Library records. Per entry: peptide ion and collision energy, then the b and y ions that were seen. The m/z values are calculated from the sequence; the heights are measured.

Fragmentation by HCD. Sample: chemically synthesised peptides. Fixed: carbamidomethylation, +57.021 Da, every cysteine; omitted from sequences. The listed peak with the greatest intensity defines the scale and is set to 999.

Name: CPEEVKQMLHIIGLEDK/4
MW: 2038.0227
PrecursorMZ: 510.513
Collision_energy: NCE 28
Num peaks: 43
147.113 184 y1
258.091 49 b2
262.140 438 y2
337.690 36 y6 2+
387.133 91 b3
391.182 70 y3
394.232 61 y7 2+
418.199 341 b10 3+
432.904 9 y11 3+
436.203 16 b7 2+
455.893 125 b11 3+
462.761 116 y8 2+
475.603 91 y12 3+
493.588 52 b12 3+
504.266 63 y4
508.625 330 y13 3+
512.595 57 b13 3+
516.176 280 b4
519.303 59 y9 2+
551.640 58 y14 3+
558.265 85 b9 2+
561.288 805 y5
584.823 142 y10 2+
593.304 41 b15 3+
594.654 218 y15 3+
615.244 144 b5
626.794 825 b10 2+
627.005 999 y16 3+
648.853 202 y11 2+
674.372 781 y6
683.336 185 b11 2+
712.900 75 y12 2+
743.339 13 b6
762.434 32 y13 2+
768.389 136 b13 2+
787.456 186 y7
824.931 78 b14 2+
826.956 45 y14 2+
889.452 18 b15 2+
891.477 33 y15 2+
924.515 51 y8
1037.599 13 y9
1115.522 14 b9

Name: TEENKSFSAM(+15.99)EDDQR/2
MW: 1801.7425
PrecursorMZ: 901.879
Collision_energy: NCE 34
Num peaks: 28
175.119 81 y1
231.098 351 b2
303.178 999 y2
360.140 150 b3
418.204 191 y3
474.183 101 b4
533.231 107 y4
602.278 76 b5
662.274 96 y5
665.291 83 y11 2+
689.310 181 b6
722.312 81 y12 2+
786.833 75 y13 2+
809.309 91 y6
836.378 69 b7
851.355 19 y14 2+
880.346 121 y7
923.411 34 b8
967.379 270 y8
994.448 25 b9
1114.447 245 y9
1141.483 20 b10
1201.479 464 y10
1270.526 7 b11
1329.574 43 y11
1385.553 6 b12
1443.617 19 y12
1500.579 25 b13

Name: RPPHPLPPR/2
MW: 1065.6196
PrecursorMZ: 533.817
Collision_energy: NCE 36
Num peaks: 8
175.119 999 y1
358.714 205 y6 2+
369.224 186 y3
488.273 166 b4
579.361 267 y5
698.410 288 b6
813.473 168 y7
910.526 580 y8

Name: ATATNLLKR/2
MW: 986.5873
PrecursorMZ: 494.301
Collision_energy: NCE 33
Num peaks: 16
173.092 494 b2
175.119 940 y1
244.129 43 b3
303.214 194 y2
322.216 62 y5 2+
345.177 46 b4
372.740 272 y6 2+
408.259 468 y7 2+
416.298 293 y3
458.782 432 y8 2+
529.382 277 y4
643.425 592 y5
685.388 115 b7
744.473 855 y6
815.510 999 y7
916.557 77 y8